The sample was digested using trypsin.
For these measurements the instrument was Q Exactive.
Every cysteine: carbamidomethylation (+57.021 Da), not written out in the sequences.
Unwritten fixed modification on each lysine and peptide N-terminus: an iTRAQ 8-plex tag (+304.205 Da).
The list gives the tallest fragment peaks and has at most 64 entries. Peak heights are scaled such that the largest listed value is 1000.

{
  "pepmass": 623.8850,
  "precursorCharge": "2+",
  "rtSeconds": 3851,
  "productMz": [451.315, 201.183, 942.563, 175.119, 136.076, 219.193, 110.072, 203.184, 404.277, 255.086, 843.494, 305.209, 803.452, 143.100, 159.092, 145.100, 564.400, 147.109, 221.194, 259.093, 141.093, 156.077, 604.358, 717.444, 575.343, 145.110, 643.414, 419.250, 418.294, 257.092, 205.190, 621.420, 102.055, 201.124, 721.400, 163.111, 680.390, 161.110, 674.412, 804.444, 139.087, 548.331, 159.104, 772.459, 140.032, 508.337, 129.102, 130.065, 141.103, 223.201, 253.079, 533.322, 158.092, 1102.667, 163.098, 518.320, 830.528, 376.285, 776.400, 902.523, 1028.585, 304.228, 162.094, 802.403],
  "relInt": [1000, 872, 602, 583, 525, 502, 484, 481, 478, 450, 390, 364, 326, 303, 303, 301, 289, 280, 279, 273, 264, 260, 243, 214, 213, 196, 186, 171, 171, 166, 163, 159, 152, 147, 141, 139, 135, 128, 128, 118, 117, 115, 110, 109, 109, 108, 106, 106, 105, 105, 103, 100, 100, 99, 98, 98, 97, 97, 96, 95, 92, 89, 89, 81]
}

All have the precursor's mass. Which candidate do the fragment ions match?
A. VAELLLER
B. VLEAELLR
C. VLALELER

A fits best.

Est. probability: 99%
Fragment annotation:
102.06 imm E
158.09 y1-NH3+
175.12 y1+
376.29 a1+
404.28 b1+
604.36 b3+
643.41 y5+
717.44 b4+
772.46 y6+
830.53 b5+
843.49 y7+